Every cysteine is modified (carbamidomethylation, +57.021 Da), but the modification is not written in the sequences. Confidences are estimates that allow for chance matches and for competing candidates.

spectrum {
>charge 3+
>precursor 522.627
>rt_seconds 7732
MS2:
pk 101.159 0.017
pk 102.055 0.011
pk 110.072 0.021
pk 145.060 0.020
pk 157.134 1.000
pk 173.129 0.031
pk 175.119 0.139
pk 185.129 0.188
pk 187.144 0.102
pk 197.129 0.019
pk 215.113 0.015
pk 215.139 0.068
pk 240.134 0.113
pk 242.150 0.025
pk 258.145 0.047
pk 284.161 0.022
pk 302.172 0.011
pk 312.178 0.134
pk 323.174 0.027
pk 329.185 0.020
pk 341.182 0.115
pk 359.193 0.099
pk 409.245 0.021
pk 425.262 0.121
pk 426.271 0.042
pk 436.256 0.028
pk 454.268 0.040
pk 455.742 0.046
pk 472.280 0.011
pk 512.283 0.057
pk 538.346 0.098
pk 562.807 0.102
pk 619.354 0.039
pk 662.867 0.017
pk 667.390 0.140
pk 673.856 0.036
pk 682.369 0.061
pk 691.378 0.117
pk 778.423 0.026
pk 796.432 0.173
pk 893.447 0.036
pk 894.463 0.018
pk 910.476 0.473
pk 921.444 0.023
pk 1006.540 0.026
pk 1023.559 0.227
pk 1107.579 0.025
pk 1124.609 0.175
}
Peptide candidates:
1. AIGSLTLNEELLHR | 99%
Elemental formula: C68H116N20O22
Bonds covered: 12 of 13
Annotated peaks: 175.119 [y1 +R], 312.178 [y2 +H], 425.262 [y3 +L], 538.346 [y4 +L], 667.390 [y5 +E], 796.432 [y6 +E], 910.476 [y7 +N], 455.742 [y7^2+], 1023.559 [y8 +L], 512.283 [y8^2+], 1124.609 [y9 +T], 562.807 [y9^2+], 619.354 [y10^2+ +L], 662.867 [y11^2+ +S], 691.378 [y12^2+ +G], 185.129 [b2 +AI], 242.150 [b3 +G], 329.185 [b4 +S], 778.423 [y6-H2O], 893.447 [y7-NH3], 1006.540 [y8-NH3], 1107.579 [y9-NH3], 682.369 [y12-H2O^2+], 157.134 [a2], 145.060 [internal GS], 187.144 [internal LT-CO], 197.129 [internal LT-H2O], 215.139 [internal LT], 240.134 [internal IGS-H2O], 258.145 [internal IGS], 284.161 [internal SLT-H2O], 302.172 [internal SLT], 359.193 [internal GSLT], 102.055 [Imm-E], 110.072 [Imm-H]

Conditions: Recorded for this sample: organism: Gallus gallus; fraction: high-pH fraction 7. The digestion used trypsin. Instrument: Q Exactive, HCD.